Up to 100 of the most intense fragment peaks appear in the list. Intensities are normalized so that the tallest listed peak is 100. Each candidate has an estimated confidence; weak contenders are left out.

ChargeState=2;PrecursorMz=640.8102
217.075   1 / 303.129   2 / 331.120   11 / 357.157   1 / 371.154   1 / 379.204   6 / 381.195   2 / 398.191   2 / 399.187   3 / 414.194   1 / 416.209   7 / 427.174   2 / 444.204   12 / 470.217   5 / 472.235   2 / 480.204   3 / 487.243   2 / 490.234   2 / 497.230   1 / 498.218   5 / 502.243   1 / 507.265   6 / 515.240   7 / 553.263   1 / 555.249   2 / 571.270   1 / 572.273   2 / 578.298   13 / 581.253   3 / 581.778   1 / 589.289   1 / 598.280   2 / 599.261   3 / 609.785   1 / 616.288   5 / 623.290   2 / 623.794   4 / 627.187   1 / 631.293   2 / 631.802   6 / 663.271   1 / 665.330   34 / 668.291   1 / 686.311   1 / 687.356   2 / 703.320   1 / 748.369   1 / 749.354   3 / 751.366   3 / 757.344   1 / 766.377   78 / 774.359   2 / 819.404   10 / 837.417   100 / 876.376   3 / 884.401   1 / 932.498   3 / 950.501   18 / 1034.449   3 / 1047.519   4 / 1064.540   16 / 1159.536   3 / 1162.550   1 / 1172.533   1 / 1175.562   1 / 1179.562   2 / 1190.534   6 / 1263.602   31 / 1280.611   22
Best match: TDNLATSAQGFR, probability 0.99
PTMs: none
Molecular formula: C53H85N17O20
Bonds covered: 9 of 11
Source protein: V-SNARE coiled-coil homology domain-containing protein (PDIGIT_LOCUS1407, A0A9W4U4U7)
Taxon: Periconia digitata
Observed mass: 1279.606 Da
Peak identities: 303.129 is a3; 331.120 is b3; 379.204 is y3; 414.194 is int(DNLA); 416.209 is a4; 427.174 is b4-NH3; 444.204 is b4; 487.243 is a5; 490.234 is y4-NH3; 497.230 is b5-H2O; 498.218 is b5-NH3; 507.265 is y4; 515.240 is b5; 578.298 is y5; 581.778 is y11-NH3^2; 598.280 is b6-H2O; 599.261 is b6-NH3; 616.288 is b6; 631.802 is precursor-H2O^2; 665.330 is y6; 703.320 is b7; 748.369 is y7-H2O; 749.354 is y7-NH3; 766.377 is y7; 774.359 is b8; 819.404 is y8-H2O; 837.417 is y8; 884.401 is b9-H2O; 932.498 is y9-H2O; 950.501 is y9; 1047.519 is y10-NH3; 1064.540 is y10; 1162.550 is y11-NH3; 1179.562 is y11; 1280.611 is precursor

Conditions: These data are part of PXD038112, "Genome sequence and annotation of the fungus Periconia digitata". The specimen is from Periconia digitata. Experimental condition: strain: Y3 (CNCM I-4278); material: mycelium. The protease used was trypsin. The instrument used was timsTOF Pro.